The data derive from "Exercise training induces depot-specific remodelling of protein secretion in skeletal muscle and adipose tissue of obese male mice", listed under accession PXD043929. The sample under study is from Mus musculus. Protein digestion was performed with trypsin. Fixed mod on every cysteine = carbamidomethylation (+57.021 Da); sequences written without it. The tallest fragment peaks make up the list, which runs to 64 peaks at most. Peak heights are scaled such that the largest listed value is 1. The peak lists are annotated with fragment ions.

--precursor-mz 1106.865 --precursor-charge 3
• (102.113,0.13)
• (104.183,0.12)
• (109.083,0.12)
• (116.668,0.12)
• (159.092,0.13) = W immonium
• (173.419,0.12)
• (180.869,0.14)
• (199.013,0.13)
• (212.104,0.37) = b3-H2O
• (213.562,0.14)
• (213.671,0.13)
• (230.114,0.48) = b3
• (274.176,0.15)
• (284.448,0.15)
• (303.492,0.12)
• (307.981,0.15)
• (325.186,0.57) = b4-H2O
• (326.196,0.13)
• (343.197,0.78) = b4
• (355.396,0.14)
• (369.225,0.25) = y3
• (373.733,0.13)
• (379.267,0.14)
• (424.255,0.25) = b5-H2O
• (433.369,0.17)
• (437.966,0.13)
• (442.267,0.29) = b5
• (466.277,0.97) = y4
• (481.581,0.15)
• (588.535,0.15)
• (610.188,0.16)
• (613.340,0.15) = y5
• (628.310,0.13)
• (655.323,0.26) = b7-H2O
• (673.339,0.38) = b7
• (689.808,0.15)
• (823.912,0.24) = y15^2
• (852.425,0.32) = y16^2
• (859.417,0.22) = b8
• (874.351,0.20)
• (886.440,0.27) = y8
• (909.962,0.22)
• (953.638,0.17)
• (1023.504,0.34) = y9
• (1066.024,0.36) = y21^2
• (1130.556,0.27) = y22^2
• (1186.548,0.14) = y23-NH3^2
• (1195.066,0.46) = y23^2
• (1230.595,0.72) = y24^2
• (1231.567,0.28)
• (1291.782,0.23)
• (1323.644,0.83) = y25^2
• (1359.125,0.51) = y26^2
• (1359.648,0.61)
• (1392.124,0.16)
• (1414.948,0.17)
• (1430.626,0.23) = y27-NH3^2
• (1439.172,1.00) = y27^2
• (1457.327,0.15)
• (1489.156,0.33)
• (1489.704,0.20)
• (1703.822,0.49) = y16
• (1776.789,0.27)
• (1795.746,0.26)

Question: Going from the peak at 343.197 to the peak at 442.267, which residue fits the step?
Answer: Taking the difference yields 99.070, in agreement with valine (V), residue mass 99.068.

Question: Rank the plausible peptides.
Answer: GATLVCAWAEEGADALGPDGQLLHSDAFPPPR
Confidence: 99%

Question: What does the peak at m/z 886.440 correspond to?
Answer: The ion y8 gives the peak at m/z 886.440; it corresponds to the last 8 residues (SDAFPPPR), charge 1+.

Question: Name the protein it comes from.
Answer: Ketohexokinase (Khk, P97328), residues 218 to 249.

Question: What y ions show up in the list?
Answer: y3, y4, y5, y8, y9, y15, y16, y21, y22, y23, y24, y25, y26 and y27.